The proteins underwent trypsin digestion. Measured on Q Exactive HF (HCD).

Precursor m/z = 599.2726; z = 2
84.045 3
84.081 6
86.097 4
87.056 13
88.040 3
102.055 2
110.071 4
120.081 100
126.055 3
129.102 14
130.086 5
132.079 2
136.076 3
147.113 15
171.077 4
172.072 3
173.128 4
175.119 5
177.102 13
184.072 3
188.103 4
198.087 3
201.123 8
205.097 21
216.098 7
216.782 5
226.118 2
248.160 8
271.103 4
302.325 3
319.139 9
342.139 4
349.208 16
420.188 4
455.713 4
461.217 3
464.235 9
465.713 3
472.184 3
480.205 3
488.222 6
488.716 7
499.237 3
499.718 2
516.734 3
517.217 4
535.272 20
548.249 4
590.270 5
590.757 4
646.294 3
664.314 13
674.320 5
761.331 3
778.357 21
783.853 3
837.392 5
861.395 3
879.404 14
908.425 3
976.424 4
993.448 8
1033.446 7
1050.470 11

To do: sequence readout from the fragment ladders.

The precursor appears at m/z 599.2726 with charge 2+; its neutral mass is 1196.531 Da.

y series read C-terminus first; origin at water plus a proton (19.018):
y1 147.113: +128.095 = K
y2 248.160: +101.047 = T
y3 349.208: +101.048 = T
y4 464.235: +115.027 = D
y5 535.272: +71.037 = A
y6 664.314: +129.042 = E
y7 778.357: +114.043 = N
y8 879.404: +101.047 = T
y9 993.448: +114.044 = N
y10 1050.470: +57.022 = G
Mass difference, last y ion to MH+: 147.07 = F

b-ion series, N-terminus onward, starting at 1.007 (a proton):
b2 205.097: +204.090 = perhaps F + G (order unknown)
b3 319.139: +114.042 = N
b4 420.188: +101.049 = T

The match is the peptide FGNTNEADTTK. Its calculated mass is 1196.531 Da.

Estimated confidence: high
Identified fragments: {"120.081": "immonium F", "778.357": "y7", "205.097": "b2", "535.272": "y5", "349.208": "y3", "147.113": "y1", "879.404": "y8", "129.102": "y1-H2O", "664.314": "y6", "177.102": "a2", "87.056": "immonium N", "1050.470": "y10", "319.139": "b3", "464.235": "y4", "248.160": "y2", "993.448": "y9", "216.098": "internal-NT", "1033.446": "y10-NH3", "488.716": "y9-NH3++", "488.222": "y9-H2O++", "84.081": "immonium K-NH3", "130.086": "y1-NH3", "590.270": "precursor-H2O++", "420.188": "b4", "188.103": "internal-NT-CO", "590.757": "precursor-NH3++", "976.424": "y9-NH3", "84.045": "immonium E-H2O", "88.040": "immonium D", "172.072": "internal-GN", "761.331": "y7-NH3", "516.734": "y10-H2O++", "861.395": "y8-H2O", "198.087": "internal-NT-H2O", "102.055": "immonium E"}